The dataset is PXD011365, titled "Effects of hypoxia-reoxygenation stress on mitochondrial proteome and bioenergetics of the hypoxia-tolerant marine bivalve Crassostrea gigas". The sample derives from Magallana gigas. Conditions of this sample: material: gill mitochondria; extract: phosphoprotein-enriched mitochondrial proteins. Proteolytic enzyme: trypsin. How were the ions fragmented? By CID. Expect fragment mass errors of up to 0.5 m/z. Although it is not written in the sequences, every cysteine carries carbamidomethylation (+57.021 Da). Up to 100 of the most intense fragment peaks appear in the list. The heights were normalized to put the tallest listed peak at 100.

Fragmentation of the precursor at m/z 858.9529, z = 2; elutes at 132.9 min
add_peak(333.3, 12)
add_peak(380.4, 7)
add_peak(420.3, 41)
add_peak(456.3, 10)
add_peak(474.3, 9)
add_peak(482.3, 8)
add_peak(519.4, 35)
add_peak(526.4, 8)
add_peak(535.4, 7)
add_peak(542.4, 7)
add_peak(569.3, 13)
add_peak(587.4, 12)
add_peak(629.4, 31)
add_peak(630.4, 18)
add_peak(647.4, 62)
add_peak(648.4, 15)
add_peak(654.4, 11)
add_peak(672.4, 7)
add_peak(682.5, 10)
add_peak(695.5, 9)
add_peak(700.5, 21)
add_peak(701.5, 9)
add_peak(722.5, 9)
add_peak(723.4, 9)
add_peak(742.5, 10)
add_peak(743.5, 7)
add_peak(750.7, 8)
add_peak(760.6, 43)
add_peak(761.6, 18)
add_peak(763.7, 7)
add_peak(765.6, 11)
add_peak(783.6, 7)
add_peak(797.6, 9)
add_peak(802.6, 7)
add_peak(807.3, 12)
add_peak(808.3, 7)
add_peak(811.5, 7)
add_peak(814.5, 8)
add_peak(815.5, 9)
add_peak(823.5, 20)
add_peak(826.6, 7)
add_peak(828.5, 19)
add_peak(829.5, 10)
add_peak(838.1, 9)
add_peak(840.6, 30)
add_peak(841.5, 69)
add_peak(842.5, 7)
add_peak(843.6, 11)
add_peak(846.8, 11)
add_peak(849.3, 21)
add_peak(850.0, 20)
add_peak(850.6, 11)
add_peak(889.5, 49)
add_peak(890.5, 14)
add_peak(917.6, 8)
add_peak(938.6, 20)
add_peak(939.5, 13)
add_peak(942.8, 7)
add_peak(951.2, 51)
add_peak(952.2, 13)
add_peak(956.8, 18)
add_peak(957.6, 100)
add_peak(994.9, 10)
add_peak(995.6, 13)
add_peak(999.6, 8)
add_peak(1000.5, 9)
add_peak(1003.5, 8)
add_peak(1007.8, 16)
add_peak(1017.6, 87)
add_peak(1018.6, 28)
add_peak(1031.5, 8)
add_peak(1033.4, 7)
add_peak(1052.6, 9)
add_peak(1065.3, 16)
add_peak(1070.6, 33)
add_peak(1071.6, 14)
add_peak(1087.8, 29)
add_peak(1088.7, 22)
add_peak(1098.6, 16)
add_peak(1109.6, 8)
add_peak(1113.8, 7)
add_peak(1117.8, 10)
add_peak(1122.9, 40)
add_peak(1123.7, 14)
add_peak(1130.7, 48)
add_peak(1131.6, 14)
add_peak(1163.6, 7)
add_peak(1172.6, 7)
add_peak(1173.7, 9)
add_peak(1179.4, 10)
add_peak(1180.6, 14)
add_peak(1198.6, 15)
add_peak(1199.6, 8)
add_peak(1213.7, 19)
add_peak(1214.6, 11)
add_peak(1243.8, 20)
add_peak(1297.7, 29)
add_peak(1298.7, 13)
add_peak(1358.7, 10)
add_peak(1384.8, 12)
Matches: {"LGGMDLLQEIQVSGTR": "near certain, 99%"}
Modifications: none
Monoisotopic mass: 1715.8876 Da
Bond coverage: 11 of 15
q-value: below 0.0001
Peak annotations: 333.3 y3 | 420.3 y4 | 456.3 b5-H2O | 474.3 b5 | 519.4 y5 | 569.3 b6-H2O | 587.4 b6 | 629.4 y6-H2O | 647.4 y6 | 648.4 y6 13C | 672.4 a7 | 682.5 b7-H2O | 700.5 b7 | 701.5 b7 13C | 742.5 y7-H2O | 760.6 y7 | 761.6 y7 13C | 802.6 y15 2+ | 811.5 b8-NH3 | 828.5 b8 | 829.5 b8 13C | 850.0 precursor-H2O 2+ | 889.5 y8 | 890.5 y8 13C | 957.6 b9 | 999.6 y9-H2O | 1000.5 y9-NH3 | 1017.6 y9 | 1018.6 y9 13C | 1052.6 b10-H2O | 1070.6 b10 | 1071.6 b10 13C | 1113.8 y10-NH3 | 1130.7 y10 | 1131.6 y10 13C | 1198.6 b11 | 1199.6 b11 13C | 1243.8 y11 | 1297.7 b12 | 1298.7 b12 13C | 1358.7 y12 | 1384.8 b13